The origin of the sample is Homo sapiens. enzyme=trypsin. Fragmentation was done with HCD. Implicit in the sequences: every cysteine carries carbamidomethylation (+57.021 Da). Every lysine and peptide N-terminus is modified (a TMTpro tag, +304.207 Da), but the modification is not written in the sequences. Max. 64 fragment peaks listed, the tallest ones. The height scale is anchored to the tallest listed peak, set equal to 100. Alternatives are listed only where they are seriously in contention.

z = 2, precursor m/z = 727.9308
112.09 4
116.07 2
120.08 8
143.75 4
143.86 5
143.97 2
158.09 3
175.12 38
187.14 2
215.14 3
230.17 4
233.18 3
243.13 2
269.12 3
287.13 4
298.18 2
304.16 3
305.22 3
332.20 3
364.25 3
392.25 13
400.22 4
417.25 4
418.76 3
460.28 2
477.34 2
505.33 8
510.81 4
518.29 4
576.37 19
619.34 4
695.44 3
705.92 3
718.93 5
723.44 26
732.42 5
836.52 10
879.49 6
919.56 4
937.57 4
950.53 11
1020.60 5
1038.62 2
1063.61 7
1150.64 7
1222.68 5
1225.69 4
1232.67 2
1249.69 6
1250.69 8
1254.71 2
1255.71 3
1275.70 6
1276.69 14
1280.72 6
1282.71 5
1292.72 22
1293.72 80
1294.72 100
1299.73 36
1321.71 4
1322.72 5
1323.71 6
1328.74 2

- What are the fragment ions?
  175.12 y1 +R, 304.16 y2 +E, 417.25 y3 +L, 518.29 y4 +T, 619.34 y5 +T, 732.42 y6 +L, 879.49 y7 +F, 950.53 y8 +A, 1063.61 y9 +I, 392.25 b1 +S, 505.33 b2 +I, 576.37 b3 +A, 723.44 b4 +F, 836.52 b5 +L, 937.57 b6 +T, 1038.62 b7 +T, 158.09 y1-NH3, 287.13 y2-NH3, 400.22 y3-NH3, 919.56 b6-H2O, 1020.60 b7-H2O, 364.25 a1, 477.34 a2, 695.44 a4, 718.93 precursor-H2O++, 332.20 int. IAF, 112.09 imm(R-NH3), 120.08 imm(F), 305.22 tag ion

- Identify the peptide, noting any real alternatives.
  {"SIAFLTTLER": "99%"}

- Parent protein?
  Estradiol 17-beta-dehydrogenase 11 (HSD17B11, Q8NBQ5), residues 262 to 271.

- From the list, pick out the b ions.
  b1, b2, b3, b4, b5, b6 and b7.